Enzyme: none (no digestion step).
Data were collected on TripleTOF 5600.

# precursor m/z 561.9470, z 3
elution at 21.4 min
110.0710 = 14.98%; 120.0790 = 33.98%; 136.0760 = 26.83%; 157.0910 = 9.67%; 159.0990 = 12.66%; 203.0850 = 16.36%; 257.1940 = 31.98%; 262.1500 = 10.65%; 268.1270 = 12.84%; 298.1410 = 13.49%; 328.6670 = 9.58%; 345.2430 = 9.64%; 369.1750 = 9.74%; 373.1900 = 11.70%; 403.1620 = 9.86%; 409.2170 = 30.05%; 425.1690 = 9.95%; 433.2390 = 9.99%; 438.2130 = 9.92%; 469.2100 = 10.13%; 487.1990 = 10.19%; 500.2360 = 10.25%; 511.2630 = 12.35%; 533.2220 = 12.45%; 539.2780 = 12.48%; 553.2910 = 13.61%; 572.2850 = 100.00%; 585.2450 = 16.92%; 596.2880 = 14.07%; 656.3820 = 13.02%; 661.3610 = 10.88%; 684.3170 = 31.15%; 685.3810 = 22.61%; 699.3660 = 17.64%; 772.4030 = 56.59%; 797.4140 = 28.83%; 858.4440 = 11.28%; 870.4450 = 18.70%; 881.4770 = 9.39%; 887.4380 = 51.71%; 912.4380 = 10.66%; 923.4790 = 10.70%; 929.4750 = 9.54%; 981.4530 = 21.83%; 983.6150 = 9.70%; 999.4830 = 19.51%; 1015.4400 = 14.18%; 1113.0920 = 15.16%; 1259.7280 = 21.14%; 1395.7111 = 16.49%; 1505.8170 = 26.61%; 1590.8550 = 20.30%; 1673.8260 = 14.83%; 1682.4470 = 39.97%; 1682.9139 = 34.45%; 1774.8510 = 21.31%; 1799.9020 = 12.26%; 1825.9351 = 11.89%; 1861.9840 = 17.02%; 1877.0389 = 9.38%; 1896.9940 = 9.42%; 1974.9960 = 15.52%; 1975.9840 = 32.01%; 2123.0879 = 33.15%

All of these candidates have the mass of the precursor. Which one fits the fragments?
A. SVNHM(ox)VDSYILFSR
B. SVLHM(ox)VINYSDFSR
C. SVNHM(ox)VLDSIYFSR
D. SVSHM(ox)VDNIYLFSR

SVNHM(ox)VLDSIYFSR (C). For the b and y ions, the match counts are 5 for A, 2 for B, 13 for C and 5 for D.

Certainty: very strong, 99%
Annotated peaks: H immonium 110.0710, F immonium 120.0790, Y immonium 136.0760, y2 262.1500, y3 409.2170, b4 438.2130, b9++ 500.2360, SIYF internal 511.2630, y4 572.2850, b5 585.2450, b6 684.3170, y5 685.3810, y6 772.4030, b7 797.4140, y7 887.4380, b8 912.4380, b9-H2O 981.4530, b9 999.4830